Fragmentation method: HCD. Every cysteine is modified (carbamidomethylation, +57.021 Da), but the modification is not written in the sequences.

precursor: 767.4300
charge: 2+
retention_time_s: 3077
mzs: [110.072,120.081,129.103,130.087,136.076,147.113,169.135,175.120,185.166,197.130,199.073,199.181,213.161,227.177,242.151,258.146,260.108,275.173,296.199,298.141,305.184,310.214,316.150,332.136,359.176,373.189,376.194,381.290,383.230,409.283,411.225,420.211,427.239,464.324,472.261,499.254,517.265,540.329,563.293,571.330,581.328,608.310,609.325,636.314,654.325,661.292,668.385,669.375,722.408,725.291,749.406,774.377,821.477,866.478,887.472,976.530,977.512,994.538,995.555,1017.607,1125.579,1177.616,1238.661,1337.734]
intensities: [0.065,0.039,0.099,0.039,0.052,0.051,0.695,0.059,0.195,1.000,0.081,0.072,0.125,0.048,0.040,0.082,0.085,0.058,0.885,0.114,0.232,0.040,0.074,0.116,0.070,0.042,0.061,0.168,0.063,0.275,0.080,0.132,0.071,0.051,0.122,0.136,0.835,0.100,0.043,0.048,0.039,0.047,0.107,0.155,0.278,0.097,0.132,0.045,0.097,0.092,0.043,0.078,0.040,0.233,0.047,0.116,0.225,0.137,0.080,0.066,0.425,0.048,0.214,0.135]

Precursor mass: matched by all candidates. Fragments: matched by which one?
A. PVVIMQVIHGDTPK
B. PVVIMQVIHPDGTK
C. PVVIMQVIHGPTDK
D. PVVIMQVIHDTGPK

The answer is B, PVVIMQVIHPDGTK. b and y ions with a match: 16 for A, 18 for B, 16 for C and 16 for D.

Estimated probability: 0.99
Interpreted peaks: 197.130 = b2, 296.199 = b3, 517.265 = y5, 169.135 = a2, 1125.579 = y10, 654.325 = y6, 409.283 = b4, 866.478 = y8, 305.184 = y3, 977.512 = y9-NH3, 1238.661 = y11, 185.166 = int(VI-CO), 381.290 = a4, 636.314 = y6-H2O, 994.538 = y9, 499.254 = y5-H2O, 1337.734 = y12, 668.385 = b6, 420.211 = y4, 213.161 = int(VI), 472.261 = int(VIMQ), 976.530 = y9-H2O, 540.329 = b5, 129.103 = y1-H2O, 260.108 = int(MQ), 359.176 = int(MQV), 1017.607 = b9, 110.072 = immonium H, 147.113 = y1, 669.375 = y12^2, 749.406 = y7-H2O, 563.293 = y10^2, 130.087 = y1-NH3